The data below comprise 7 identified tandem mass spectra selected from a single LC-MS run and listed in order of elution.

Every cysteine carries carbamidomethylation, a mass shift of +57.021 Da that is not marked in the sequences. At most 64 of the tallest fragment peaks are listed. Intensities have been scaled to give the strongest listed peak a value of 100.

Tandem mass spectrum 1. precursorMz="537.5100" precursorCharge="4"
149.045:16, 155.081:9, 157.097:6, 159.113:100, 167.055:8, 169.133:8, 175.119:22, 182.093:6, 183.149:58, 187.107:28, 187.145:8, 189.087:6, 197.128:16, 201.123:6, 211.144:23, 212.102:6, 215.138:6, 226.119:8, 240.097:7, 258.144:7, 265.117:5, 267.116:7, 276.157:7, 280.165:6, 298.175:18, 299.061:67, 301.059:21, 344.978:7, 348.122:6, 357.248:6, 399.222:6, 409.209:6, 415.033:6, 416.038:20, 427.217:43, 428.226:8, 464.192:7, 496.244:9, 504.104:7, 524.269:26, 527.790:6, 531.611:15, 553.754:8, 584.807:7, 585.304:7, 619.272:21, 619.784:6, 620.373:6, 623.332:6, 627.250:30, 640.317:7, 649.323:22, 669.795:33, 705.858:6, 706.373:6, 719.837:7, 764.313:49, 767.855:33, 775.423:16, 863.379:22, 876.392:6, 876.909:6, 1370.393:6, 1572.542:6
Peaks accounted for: 175.119 -> y1 +R, 464.192 -> y3 +CE, 627.250 -> y4 +Y, 764.313 -> y5 +H, 863.379 -> y6 +V, 496.244 -> y7++ +K, 553.754 -> y8++ +D, 619.272 -> y9++ +M, 669.795 -> y10++ +T, 767.855 -> y12++ +PV, 187.107 -> b2 +SV, 159.113 -> a2, 280.165 -> int. PLS-H2O, 298.175 -> int. PLS, 348.122 -> int. TMD, 427.217 -> int. PLSE, 524.269 -> int. PLSEP
Candidate sequences: {"SVPLSEPVTMDKVHYCER": "99%"}

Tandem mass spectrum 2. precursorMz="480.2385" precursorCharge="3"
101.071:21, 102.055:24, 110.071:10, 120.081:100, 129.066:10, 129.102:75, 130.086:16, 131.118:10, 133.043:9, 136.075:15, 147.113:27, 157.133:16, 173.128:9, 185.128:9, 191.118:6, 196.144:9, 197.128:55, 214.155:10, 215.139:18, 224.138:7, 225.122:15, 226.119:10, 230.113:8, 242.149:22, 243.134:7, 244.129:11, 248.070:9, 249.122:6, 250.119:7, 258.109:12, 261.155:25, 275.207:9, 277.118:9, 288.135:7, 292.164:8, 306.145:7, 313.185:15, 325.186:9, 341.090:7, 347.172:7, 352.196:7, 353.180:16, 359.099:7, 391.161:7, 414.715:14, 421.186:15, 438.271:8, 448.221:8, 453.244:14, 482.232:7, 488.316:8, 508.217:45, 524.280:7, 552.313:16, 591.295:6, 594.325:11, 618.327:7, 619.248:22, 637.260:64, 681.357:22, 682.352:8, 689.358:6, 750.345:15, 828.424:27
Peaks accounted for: 147.113 -> y1 +K, 261.155 -> y2 +N, 421.186 -> y3 +C, 508.217 -> y4 +S, 637.260 -> y5 +E, 750.345 -> y6 +I, 242.149 -> b2 +LQ, 313.185 -> b3 +A, 618.327 -> b6 +FSA, 689.358 -> b7 +A, 129.102 -> y1-H2O, 130.086 -> y1-NH3, 244.129 -> y2-NH3, 619.248 -> y5-H2O, 224.138 -> b2-H2O, 225.122 -> b2-NH3, 214.155 -> a2, 157.133 -> int. AI-CO, 185.128 -> int. AI, 215.139 -> int. IE-CO, 230.113 -> int. SAA, 243.134 -> int. IE, 248.070 -> int. SC, 288.135 -> int. AFS-H2O, 306.145 -> int. AFS, 347.172 -> int. QAF, 101.071 -> Imm-Q, 102.055 -> Imm-E, 120.081 -> Imm-F, 133.043 -> Imm-C(cam)
Candidate sequences: {"LQAFSAAIESCNK": "99%"}
Likely co-fragmented peptide: QLQEIFENYKK (3+), giving 275.207 -> y2, 438.271 -> y3, 552.313 -> y4, 681.357 -> y5, 828.424 -> y6

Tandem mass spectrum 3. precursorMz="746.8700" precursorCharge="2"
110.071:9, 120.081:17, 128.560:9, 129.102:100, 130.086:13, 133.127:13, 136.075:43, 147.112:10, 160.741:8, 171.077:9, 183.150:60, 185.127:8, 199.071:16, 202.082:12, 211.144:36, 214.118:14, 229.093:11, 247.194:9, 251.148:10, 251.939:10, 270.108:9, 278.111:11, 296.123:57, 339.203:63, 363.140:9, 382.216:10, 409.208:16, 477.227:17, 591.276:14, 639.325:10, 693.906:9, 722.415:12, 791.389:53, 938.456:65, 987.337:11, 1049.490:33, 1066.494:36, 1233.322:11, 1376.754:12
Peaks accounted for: 147.112 -> y1 +K, 477.227 -> y5, 591.276 -> y6 +N, 791.389 -> y8 +SL, 938.456 -> y9 +F, 129.102 -> y1-H2O, 130.086 -> y1-NH3, 1049.490 -> y10-NH3, 199.071 -> b2-H2O, 296.123 -> b3-H2O, 409.208 -> b4-H2O, 202.082 -> int. GGS, 229.093 -> int. NGG, 339.203 -> int. PLQ, 120.081 -> Imm-F
Candidate sequences: {"ESPLQFSLNGGSEK": "90%"}

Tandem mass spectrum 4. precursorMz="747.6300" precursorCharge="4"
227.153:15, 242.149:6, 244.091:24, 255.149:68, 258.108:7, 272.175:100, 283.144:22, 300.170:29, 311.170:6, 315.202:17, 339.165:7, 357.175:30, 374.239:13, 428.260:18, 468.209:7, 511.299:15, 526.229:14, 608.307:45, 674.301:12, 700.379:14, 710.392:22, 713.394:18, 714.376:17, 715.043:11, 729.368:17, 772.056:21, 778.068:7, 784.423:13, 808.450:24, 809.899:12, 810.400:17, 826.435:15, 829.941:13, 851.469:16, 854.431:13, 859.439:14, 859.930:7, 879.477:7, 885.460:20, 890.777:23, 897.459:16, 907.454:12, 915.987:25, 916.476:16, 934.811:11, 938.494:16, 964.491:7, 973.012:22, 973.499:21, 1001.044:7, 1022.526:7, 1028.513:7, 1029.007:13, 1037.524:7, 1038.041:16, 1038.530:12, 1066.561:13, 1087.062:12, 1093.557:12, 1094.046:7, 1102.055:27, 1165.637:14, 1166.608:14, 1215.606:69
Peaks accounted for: 374.239 -> y3 +NLK, 511.299 -> y4 +H, 710.392 -> y6 +AQ, 938.494 -> y8 +EV, 1066.561 -> y9 +Q, 1165.637 -> y10 +V, 851.469 -> y15++, 915.987 -> y16++ +E, 973.012 -> y17++ +N, 1037.524 -> y18++ +E, 1102.055 -> y19++ +E, 300.170 -> b2 +WL, 964.491 -> y17-NH3++, 1028.513 -> y18-H2O++, 1029.007 -> y18-NH3++, 1093.557 -> y19-NH3++, 526.229 -> b4-NH3, 272.175 -> a2, 357.175 -> int. LQD
Candidate sequences: {"WLQDLQEENESLKAHVQEVAQHNLK at M+1": "85%"}

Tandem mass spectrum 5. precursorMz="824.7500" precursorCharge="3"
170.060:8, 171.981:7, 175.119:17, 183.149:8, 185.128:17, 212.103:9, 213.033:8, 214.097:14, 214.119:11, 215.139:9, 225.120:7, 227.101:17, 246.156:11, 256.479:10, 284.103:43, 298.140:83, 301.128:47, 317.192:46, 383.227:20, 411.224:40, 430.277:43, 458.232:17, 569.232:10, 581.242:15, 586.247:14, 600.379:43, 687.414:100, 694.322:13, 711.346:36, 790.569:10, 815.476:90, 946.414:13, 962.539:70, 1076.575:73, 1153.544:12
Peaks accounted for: 175.119 -> y1 +R, 246.156 -> y2 +A, 317.192 -> y3 +A, 430.277 -> y4 +I, 600.379 -> y6 +GI, 687.414 -> y7 +S, 815.476 -> y8 +Q, 962.539 -> y9 +F, 1076.575 -> y10 +N, 301.128 -> b2 +WN, 711.346 -> b6, 284.103 -> b2-NH3, 581.242 -> b5-NH3, 694.322 -> b6-NH3, 185.128 -> int. AL, 212.103 -> int. NP, 214.119 -> int. VN, 227.101 -> int. PE, 298.140 -> int. PEA, 411.224 -> int. PEAL, 586.247 -> int. PSNTGE
Candidate sequences: {"WNPEALPSNTGEVNFQSGIIAAR at M+1": "90%"}

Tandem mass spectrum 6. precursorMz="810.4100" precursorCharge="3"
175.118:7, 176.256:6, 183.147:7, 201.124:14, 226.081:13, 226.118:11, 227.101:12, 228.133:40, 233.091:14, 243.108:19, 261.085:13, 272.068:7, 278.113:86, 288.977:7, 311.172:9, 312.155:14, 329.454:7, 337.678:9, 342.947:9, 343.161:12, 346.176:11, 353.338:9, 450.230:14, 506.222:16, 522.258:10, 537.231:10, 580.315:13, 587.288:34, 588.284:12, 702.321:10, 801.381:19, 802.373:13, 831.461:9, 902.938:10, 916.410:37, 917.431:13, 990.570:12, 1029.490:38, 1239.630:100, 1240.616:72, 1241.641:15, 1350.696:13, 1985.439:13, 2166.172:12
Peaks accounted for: 175.118 -> y1 +R, 450.230 -> y4 +TSS, 587.288 -> y5 +H, 702.321 -> y6 +D, 801.381 -> y7 +V, 916.410 -> y8 +D, 1029.490 -> y9 +L, 1239.630 -> y11 +PL, 278.113 -> b2 +YN, 506.222 -> b4 +LD, 261.085 -> b2-NH3, 226.118 -> int. QP, 228.133 -> int. NL, 243.108 -> int. NQ, 343.161 -> int. NLD
Candidate sequences: {"YNLDLTNLNQPLLDVDHTSSR at M+1": "90%"}

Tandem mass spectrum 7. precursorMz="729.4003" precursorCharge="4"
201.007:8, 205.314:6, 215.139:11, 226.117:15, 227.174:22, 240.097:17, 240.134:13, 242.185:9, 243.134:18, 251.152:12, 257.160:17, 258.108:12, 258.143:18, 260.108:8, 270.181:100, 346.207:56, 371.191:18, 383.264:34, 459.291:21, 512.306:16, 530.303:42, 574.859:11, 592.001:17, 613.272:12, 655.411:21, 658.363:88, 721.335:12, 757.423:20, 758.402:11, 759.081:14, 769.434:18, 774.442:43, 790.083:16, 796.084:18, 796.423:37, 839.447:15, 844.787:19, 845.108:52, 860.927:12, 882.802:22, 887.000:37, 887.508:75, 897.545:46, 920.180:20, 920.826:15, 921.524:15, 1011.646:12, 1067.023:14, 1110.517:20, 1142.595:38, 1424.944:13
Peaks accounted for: 346.207 -> y3 +AQK, 459.291 -> y4 +I, 655.411 -> y6 +PV, 897.545 -> y8 +KN, 774.442 -> y14++, 887.000 -> y16++ +PQ, 759.081 -> y20+++, 270.181 -> b2 +[Carbamyl]-LI, 383.264 -> b3 +L, 512.306 -> b4 +E, 257.160 -> y2-H2O, 258.143 -> y2-NH3, 242.185 -> a2, 371.191 -> int. LEQ, 887.508 -> y16++ isotope
Candidate sequences: {"[Carbamyl]-LILEQMQKDPQALSEHLKNPVIAQK": "90%"}

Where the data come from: The origin of the sample is Homo sapiens. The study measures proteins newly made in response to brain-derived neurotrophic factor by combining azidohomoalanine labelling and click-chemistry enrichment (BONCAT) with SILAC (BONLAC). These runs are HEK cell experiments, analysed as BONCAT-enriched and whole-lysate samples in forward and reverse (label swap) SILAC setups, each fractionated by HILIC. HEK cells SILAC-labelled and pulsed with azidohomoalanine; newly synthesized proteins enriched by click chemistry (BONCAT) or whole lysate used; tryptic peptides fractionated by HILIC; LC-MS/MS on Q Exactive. Recorded for this sample: material: cultured cells; fraction: HILIC fraction 12. Proteolytic enzyme: trypsin. Fragmentation used: HCD.